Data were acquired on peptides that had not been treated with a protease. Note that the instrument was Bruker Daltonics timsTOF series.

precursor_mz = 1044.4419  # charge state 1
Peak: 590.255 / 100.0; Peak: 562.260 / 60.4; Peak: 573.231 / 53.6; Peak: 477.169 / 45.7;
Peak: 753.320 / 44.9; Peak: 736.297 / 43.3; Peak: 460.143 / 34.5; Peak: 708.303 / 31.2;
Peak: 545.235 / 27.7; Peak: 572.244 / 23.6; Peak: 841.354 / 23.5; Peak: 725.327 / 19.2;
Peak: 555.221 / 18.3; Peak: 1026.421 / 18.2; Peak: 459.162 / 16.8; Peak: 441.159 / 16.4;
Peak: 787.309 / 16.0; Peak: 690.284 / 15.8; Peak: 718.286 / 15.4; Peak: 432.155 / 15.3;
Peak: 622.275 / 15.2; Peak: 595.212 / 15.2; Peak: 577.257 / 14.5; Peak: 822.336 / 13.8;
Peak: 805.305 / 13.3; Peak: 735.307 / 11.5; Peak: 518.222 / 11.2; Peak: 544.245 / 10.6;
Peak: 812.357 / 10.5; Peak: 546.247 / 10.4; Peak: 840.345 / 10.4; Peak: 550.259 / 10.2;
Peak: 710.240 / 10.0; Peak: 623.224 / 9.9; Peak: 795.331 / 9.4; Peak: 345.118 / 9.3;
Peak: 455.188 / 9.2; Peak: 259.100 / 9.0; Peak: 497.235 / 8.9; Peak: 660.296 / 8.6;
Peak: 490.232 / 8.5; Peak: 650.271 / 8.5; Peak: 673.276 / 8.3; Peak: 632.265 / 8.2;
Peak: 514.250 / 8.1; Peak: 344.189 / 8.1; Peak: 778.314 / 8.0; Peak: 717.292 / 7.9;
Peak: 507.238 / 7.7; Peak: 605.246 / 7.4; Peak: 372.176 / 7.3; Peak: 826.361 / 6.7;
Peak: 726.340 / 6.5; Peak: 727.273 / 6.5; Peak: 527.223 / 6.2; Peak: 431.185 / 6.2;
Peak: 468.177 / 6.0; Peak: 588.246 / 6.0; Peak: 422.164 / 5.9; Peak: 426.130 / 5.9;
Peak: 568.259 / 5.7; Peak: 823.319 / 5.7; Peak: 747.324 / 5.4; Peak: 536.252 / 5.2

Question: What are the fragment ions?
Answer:
ion	m/z
y3	455.188
y4	568.259
y7	826.361
b5	477.169
b6	590.255
b7	753.320
b8	840.345
y4-18	550.259
b4-18	345.118
b5-18	459.162
b5-17	460.143
b6-18	572.244
b6-17	573.231
b7-18	735.307
b7-17	736.297
b8-18	822.336
b8-17	823.319
a6	562.260
a7	725.327
a8	812.357
p-18	1026.421
internal SGN	259.100
a7 M+1	726.340

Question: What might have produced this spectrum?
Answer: SMSGNIYSW [near certain, 99%]